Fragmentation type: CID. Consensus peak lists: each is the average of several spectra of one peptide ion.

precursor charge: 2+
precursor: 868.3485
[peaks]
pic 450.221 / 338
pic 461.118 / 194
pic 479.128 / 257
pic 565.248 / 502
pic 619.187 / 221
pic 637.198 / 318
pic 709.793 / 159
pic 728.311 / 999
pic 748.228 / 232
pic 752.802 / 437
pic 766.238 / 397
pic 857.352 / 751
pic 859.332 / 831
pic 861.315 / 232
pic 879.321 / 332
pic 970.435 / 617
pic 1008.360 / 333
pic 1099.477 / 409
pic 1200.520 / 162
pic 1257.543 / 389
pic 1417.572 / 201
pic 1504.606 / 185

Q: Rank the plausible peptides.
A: C[Carbamidomethyl]ASC[Carbamidomethyl]GTELEYDSSTR, 0.99

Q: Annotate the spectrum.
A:
m/z 450.221: y4
m/z 461.118: b4-H2O
m/z 479.128: b4
m/z 565.248: y5
m/z 619.187: b6-H2O
m/z 637.198: b6
m/z 728.311: y6
m/z 748.228: b7-H2O
m/z 752.802: y13 2+
m/z 766.238: b7
m/z 857.352: y7
m/z 859.332: precursor-H2O 2+
m/z 861.315: b8-H2O
m/z 879.321: b8
m/z 970.435: y8
m/z 1008.360: b9
m/z 1099.477: y9
m/z 1200.520: y10
m/z 1257.543: y11
m/z 1417.572: y12
m/z 1504.606: y13

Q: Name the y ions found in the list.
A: y4, y5, y6, y7, y8, y9, y10, y11, y12 and y13.

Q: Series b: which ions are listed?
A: b4, b6, b7, b8 and b9.

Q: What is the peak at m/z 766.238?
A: The ion b7 gives the peak at m/z 766.238; it corresponds to the first 7 residues (CASCGTE), charge 1+.

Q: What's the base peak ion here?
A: That's y6 at m/z 728.311, in other words the last 6 residues (YDSSTR), charge 1+.